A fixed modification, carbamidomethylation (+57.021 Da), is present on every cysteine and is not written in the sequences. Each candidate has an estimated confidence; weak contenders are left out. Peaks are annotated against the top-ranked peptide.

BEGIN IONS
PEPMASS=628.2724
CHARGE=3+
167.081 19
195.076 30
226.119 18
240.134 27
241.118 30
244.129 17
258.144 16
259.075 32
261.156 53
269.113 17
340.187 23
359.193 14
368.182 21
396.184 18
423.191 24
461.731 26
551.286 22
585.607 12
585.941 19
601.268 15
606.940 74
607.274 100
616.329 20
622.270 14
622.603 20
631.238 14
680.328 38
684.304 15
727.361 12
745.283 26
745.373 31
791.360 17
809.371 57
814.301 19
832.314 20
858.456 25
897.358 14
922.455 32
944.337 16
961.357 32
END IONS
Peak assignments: y3 +M(ox)EK (423.191) | y4 +K (551.286) | y5 +E (680.328) | y6 +E (809.371) | y7 +L (922.455) | y7^2 (461.731) | y11^2 (684.304) | b2 +(pyro)-QM(ox) (259.075) | b5 +EKD (631.238) | b6 +N (745.283) | b7 +S (832.314) | b8 +E (961.357) | y2-18 (258.144) | y3-64 (359.193) | y5-64 (616.329) | y6-64 (745.373) | y6-18 (791.360) | y6-18^2 (396.184) | y7-64 (858.456) | b2-64 (195.076) | b7-18 (814.301) | b8-64 (897.358) | b8-17 (944.337) | p-64^3 (606.940) | p-18^3 (622.270) | p-17^3 (622.603) | int. KD (244.129) | p-64^3 iso1 (607.274)
ID: (pyro)-QM(ox)EKDNSELEEKM(ox)EK
Reliability: 99%
Next best: n/a
Modified residues: cyclisation to pyroglutamate on the N-terminus, oxidation on M2 and oxidation on M13; Molecular formula: C75H123N19O33S2; Calculated mass: 1881.7972 Da; Bond coverage: 10 of 14; Precursor neutral mass: 1881.795 Da; Order not shown by the fragments: Q1-M2, E3-K4, M13-K15

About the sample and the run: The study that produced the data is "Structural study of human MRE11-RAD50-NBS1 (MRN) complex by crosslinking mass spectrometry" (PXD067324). Species of origin: Homo sapiens. Experimental condition: material: purified recombinant MRN complex with ATM and DNA; strain: Expi293F (expression host); treatment: BS3 crosslinking with 80 bp dsDNA, ATP and ATM; extract: in-gel trypsin digest. Enzyme used for proteolysis: trypsin. MS used: Orbitrap Exploris 480. The peak lists were processed by MaxQuant, which moves fragments of known charge to their 1+ m/z.